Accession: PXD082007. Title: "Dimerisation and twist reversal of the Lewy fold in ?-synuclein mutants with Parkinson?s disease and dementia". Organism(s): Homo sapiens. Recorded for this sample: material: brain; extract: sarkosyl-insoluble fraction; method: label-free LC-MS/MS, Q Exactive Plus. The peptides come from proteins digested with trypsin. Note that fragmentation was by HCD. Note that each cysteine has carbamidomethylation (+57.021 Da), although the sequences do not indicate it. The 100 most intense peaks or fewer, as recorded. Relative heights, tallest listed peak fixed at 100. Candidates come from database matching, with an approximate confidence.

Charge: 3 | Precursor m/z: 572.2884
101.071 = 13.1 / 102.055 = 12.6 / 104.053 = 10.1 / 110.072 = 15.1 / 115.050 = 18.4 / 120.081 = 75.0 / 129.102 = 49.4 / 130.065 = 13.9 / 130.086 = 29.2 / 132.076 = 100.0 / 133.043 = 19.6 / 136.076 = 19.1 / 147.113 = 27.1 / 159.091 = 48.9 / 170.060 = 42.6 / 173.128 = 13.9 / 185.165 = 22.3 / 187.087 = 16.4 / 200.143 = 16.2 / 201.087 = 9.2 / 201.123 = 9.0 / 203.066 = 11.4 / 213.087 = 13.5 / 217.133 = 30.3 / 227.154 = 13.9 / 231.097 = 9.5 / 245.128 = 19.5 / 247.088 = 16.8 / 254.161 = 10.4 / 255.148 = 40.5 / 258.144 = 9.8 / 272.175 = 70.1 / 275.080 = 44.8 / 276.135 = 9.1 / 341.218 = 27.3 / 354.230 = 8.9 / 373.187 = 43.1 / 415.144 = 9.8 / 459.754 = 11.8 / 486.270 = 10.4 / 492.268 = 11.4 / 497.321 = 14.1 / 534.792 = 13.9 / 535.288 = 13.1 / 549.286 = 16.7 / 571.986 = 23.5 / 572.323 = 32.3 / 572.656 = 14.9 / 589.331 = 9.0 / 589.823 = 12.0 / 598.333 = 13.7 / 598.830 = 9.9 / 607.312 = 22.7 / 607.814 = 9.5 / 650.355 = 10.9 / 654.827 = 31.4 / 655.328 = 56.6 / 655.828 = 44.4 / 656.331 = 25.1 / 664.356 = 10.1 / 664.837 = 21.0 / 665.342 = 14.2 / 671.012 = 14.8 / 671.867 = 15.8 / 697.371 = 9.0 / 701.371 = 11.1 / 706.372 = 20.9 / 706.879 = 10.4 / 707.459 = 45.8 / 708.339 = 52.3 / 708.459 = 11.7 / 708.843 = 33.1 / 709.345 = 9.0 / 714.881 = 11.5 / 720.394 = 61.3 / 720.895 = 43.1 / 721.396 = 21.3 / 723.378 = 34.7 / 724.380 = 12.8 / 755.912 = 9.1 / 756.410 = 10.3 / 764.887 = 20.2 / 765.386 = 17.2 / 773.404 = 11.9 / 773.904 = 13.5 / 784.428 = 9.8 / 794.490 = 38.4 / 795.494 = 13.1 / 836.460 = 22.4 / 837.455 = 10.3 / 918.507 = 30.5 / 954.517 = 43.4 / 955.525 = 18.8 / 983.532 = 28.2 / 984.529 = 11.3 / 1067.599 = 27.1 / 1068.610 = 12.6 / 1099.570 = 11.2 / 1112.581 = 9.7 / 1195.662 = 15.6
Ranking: {"WISDTEFIYREQK": "90%"}
Modified residues: none | Elemental formula: C79H115N19O24 | Error: +4.2 ppm | Explained intensity: 31% | Cleavages seen: 9 of 12 | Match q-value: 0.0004 | Observed mass: 1713.843 Da | Stretches of unproven order: Y9-Q12
Peaks accounted for:
147.113  y1
723.378  y5
836.460  y6
983.532  y7
492.268  y7^2
1112.581  y8
607.312  y9^2
664.837  y10^2
708.339  y11^2
764.887  y12^2
129.102  y1-H2O
130.086  y1-NH3
258.144  y2-NH3
272.175  a2
101.071  imm. Q
102.055  imm. E
120.081  imm. F
136.076  imm. Y
159.091  imm. W
607.814  y9^2 13C
665.342  y10^2 13C
708.843  y11^2 13C
709.345  y11^2 13C2
724.380  y5 13C
765.386  y12^2 13C
984.529  y7 13C
Likely co-fragmented peptide: NCPFQLCSPIRPPK, charge 3, m/z 571.96; its peaks: b2 275.080, y3 341.218, y4 497.321, y6 707.459, y7 794.490, y8 954.517, y9 1067.599, y10 1195.662